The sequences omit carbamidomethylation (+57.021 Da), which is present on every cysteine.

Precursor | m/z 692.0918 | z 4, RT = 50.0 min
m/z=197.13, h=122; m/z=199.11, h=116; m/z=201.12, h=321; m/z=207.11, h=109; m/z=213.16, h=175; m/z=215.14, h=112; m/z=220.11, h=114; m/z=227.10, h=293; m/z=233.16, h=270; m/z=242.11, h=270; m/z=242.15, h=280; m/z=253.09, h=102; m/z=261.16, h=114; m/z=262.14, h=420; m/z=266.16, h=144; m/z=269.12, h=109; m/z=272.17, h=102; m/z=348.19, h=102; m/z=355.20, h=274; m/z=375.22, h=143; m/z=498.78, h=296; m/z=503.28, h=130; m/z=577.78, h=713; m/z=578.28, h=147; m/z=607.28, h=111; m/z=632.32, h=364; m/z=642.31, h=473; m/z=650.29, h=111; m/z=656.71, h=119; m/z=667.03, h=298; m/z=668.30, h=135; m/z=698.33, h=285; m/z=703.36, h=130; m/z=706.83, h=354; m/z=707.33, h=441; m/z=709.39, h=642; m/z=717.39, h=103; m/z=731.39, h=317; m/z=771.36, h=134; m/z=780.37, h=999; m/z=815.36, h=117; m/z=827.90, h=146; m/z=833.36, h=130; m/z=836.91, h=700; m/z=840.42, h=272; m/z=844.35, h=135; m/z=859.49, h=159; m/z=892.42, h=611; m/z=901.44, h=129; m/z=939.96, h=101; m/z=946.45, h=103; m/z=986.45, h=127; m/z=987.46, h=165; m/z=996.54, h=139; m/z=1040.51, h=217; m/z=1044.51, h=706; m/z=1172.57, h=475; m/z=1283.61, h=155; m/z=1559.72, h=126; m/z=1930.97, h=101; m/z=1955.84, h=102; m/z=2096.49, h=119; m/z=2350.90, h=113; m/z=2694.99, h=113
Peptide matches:
#1 GTTGTQASFLQLFEGDDHKVEQLDK at M+1 | 0.90
Organism: Homo sapiens; Observed mass: 2764.338 Da (M+1 peak); Residues whose order the peaks leave open: G1-Q11, G15-D17, D24-K25
Peaks accounted for: int FL-CO 233.16, b3-H2O 242.11, int LQ 242.15, int DH 253.09, int FL 261.16, y2 262.14, int HK 266.16, int SFL 348.19, y3 375.22, y8^2 498.78, y4 503.28, y5 632.32, y11^2 642.31, y12^2 706.83, y12^2 13C 707.33, y6 731.39, y13-H2O^2 771.36, y13^2 780.37, y14-H2O^2 827.90, b9-H2O 833.36, y14^2 836.91, y7 859.49, y15-NH3^2 892.42, b10-H2O 946.45, y8 996.54, y11 1283.61, y13 1559.72

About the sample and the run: organism=Homo sapiens. Experimental condition: strain: MDA-MB-231; material: conditioned medium (secretome); method: SILAC, Q Exactive. Peptides were produced with trypsin as the protease. MS/MS fragmentation: HCD.